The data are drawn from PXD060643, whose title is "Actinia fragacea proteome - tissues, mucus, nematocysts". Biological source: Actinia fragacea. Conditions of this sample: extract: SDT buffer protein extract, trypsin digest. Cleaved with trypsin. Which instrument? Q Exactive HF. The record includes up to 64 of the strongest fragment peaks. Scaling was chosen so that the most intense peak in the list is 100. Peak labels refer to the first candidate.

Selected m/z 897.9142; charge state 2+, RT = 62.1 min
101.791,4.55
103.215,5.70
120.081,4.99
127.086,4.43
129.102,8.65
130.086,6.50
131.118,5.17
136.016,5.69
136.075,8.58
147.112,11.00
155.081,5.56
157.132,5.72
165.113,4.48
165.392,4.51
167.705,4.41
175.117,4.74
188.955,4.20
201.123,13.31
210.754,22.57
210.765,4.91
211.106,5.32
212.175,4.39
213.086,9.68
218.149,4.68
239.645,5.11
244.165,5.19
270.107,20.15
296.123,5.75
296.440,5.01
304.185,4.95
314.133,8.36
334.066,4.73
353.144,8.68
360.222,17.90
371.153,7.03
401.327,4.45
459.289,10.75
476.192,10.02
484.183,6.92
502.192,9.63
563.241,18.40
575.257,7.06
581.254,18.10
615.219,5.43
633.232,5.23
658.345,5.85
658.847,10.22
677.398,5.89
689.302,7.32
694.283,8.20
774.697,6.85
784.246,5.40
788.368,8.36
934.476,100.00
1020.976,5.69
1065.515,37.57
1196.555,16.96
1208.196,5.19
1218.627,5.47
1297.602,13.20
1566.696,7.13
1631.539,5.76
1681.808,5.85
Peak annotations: y8 (934.48) | y9 (1065.52) | int GPD (270.11) | b6-H2O (581.25) | y3 (360.22) | y10 (1196.56) | a2 (201.12) | y11 (1297.60) | y1 (147.11) | y4 (459.29) | int PC(cam)FA (476.19) | int PD (213.09) | y1-H2O (129.10) | int PDT (314.13) | int PC(cam)FAVN (689.30) | y14 (1566.70) | int PC(cam)FAV (575.26) | int GPDT (371.15) | y1-NH3 (130.09) | y6 (677.40) | int PDT-H2O (296.12) | int GP (155.08) | b2-H2O (211.11) | F immonium (120.08) | int GP-CO (127.09)
Proposed peptide: EVGPDTMMPC(cam)FAVNVK
Match confidence: near certain, 99%
Chemical formula: C77H123N19O24S3 | Precursor error: -0.7 ppm | Bond coverage: 9 of 15 | Protein: Uncharacterized protein LOC116287357 (LOC116287357, A0A6P8H0D8) | Precursor neutral mass: 1793.814 Da | Order not shown by the fragments: E1-V2, G3-D5, P9-C10, F11-A12, N14-V15